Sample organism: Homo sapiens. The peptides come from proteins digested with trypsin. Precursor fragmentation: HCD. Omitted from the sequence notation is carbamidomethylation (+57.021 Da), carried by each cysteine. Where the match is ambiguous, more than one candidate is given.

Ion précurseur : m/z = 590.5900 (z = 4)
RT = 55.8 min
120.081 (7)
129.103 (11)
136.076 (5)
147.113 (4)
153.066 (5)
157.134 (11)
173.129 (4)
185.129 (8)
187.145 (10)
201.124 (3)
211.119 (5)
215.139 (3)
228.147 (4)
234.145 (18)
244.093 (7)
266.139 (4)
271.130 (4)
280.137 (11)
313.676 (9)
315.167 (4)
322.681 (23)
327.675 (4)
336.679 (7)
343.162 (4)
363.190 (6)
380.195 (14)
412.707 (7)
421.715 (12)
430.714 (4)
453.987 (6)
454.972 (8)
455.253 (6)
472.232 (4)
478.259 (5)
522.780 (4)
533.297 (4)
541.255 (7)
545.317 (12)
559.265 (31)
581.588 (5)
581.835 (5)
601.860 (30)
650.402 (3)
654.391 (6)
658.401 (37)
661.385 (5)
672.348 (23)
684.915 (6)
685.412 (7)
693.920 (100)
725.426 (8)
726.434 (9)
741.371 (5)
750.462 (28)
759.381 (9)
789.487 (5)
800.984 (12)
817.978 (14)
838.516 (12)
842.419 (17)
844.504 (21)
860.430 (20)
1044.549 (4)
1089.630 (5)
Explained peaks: 147.113 y1 +K, 234.145 y2 +S, 363.190 y3 +E, 533.297 y5 +AV, 661.385 y6 +K, 789.487 y7 +K, 1089.630 y10 +NSV, 545.317 y10²⁺, 601.860 y11²⁺ +L, 658.401 y12²⁺ +I, 693.920 y13²⁺ +A, 750.462 y14²⁺ +I, 800.984 y15²⁺ +T, 844.504 y16²⁺ +S, 228.147 b2 +AR, 472.232 b4 +PM(ox), 559.265 b5 +S, 280.137 b5²⁺, 672.348 b6 +L, 336.679 b6²⁺, 759.381 b7 +S, 380.195 b7²⁺, 860.430 b8 +T, 430.714 b8²⁺, 1044.549 b10 +IA, 522.780 b10²⁺, 129.103 y1-H2O, 322.681 y6-NH3²⁺, 684.915 y13-H2O²⁺, 685.412 y13-NH3²⁺, 211.119 b2-NH3, 541.255 b5-H2O, 271.130 b5-H2O²⁺, 327.675 b6-H2O²⁺, 741.371 b7-H2O, 842.419 b8-H2O, 421.715 b8-H2O²⁺, 478.259 b9-H2O²⁺, 157.134 int IA-CO, 173.129 int SL-CO, 185.129 int IA, 187.145 int TI-CO, 201.124 int SL, 215.139 int TI, 315.167 int LNS
First choice: ARPM(ox)SLSTIAILNSVKKAVESK
Confidence in the match: 0.99
Modifications: oxidation on M4; Elemental formula: C102H183N29O32S; Taxon: Homo sapiens; Order not fixed by the main ion series: A1-R2, P3-M4, N13-V15, A18-V19